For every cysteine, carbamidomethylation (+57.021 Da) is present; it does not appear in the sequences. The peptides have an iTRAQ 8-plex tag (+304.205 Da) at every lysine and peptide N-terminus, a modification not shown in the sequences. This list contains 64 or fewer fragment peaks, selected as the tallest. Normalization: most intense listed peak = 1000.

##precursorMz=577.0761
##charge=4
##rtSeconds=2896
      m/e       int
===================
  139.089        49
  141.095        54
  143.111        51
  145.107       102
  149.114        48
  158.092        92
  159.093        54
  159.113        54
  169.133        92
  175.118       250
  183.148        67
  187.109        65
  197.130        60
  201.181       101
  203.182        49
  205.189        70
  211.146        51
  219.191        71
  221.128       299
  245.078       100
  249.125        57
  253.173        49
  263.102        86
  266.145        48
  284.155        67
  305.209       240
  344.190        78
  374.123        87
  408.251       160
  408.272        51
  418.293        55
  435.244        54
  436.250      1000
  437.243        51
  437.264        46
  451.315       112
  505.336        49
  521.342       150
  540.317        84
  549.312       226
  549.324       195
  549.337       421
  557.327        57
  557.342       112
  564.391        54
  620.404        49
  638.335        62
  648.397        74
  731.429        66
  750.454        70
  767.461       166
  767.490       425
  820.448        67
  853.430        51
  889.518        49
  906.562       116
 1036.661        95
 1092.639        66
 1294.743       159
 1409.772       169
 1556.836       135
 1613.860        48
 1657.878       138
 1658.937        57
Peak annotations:
mz,ion
175.118,y1
557.342,y5
1036.661,y9
1294.743,y11
1409.772,y12
1556.836,y13
1657.878,y14
436.250,b1
549.337,b2
648.397,b3
158.092,y1-NH3
344.190,y3-NH3
540.317,y5-NH3
750.454,y7-NH3
906.562,y8-NH3
820.448,y14-H2O(2+)
731.429,b4-H2O
408.251,a1
521.342,a2
620.404,a3
159.113,int VS-CO
169.133,int PV-CO
183.148,int PL-CO
187.109,int VS
197.130,int PV
211.146,int PL
221.128,int TF-CO
245.078,int DE
249.125,int TF
263.102,int FD
305.209,intact tag
Shortlist:
* MLVTFDEELRPLPVSVR (0.99)
Theoretical neutral mass: 2304.2818 Da
Precursor mass error: -2.8 ppm
Share of listed intensity explained: 63%
Bond coverage: 9 of 16
Organism: Felis catus
Measured neutral mass: 2304.275 Da
Residues whose order the peaks leave open: L9-L12, P13-V16

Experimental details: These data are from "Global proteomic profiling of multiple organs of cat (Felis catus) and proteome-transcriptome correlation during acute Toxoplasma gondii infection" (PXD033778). The analysed material came from Felis catus. Sample conditions: time: 7 days post-infection. Digestion protease: trypsin. Instrument of acquisition: TripleTOF 5600.